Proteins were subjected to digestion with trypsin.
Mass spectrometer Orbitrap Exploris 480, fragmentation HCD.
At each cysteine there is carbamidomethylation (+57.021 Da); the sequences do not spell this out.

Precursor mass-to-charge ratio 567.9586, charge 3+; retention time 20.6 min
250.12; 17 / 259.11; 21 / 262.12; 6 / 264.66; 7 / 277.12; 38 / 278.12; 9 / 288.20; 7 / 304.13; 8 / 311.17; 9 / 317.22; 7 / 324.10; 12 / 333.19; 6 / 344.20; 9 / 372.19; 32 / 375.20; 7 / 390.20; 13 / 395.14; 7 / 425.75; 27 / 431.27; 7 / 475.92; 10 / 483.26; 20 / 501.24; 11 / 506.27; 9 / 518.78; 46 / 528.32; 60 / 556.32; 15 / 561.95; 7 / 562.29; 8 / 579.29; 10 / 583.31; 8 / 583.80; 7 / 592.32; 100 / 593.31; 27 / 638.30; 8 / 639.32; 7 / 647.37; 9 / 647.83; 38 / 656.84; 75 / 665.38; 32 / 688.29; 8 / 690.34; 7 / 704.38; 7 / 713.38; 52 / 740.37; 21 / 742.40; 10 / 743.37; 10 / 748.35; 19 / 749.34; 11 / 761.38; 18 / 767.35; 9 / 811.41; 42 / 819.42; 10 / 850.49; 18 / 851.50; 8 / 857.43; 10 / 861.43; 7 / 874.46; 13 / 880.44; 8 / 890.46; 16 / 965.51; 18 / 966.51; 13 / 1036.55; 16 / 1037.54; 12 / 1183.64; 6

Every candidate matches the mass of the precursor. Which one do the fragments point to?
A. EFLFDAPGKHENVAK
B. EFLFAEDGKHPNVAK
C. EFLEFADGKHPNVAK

Choice C (EFLEFADGKHPNVAK).

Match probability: 99%
Interpreted peaks: {"y3": 317.22, "y4": 431.27, "y5": 528.32, "y5++": 264.66, "y6": 665.38, "y6++": 333.19, "y8": 850.49, "y8++": 425.75, "y9": 965.51, "y9++": 483.26, "y10": 1036.55, "y10++": 518.78, "y11": 1183.64, "y11++": 592.32, "y12++": 656.84, "y13++": 713.38, "y13+++": 475.92, "b2": 277.12, "b3": 390.20, "y11-H2O++": 583.31, "y11-NH3++": 583.80, "y12-H2O++": 647.83, "b2-H2O": 259.11, "b3-H2O": 372.19, "b4-H2O": 501.24, "precursor-H2O+++": 561.95, "precursor-NH3+++": 562.29, "int PNV": 311.17}
Looks chimeric with: YCAFSPSFR (2+), giving b2 324.10, b3 395.14, y4 506.27, y6 740.37, y7 811.41